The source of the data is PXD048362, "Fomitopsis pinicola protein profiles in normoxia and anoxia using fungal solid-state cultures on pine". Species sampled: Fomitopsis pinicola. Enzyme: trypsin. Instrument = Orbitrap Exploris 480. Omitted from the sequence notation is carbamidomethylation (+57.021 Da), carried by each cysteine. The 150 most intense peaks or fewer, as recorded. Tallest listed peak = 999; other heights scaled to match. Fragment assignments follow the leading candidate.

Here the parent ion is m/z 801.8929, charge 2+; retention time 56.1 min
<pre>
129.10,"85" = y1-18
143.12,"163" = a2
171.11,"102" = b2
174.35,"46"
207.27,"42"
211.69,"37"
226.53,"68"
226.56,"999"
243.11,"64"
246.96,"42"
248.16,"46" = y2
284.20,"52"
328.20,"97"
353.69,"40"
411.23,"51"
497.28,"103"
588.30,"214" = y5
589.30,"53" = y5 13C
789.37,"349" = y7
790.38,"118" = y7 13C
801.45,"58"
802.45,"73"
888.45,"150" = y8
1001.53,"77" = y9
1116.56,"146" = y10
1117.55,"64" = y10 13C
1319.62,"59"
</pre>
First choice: GIGGAMDLVSNPDQTK, 90%
Mods: none
Theoretical neutral mass: 1601.7719 Da
Explained intensity: 46%
Bonds covered: 7 of 15
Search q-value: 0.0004
Neutral mass: 1601.771 Da
Residues the ladder does not order: G1-I2, G3-M6, S10-N11, P12-Q14, T15-K16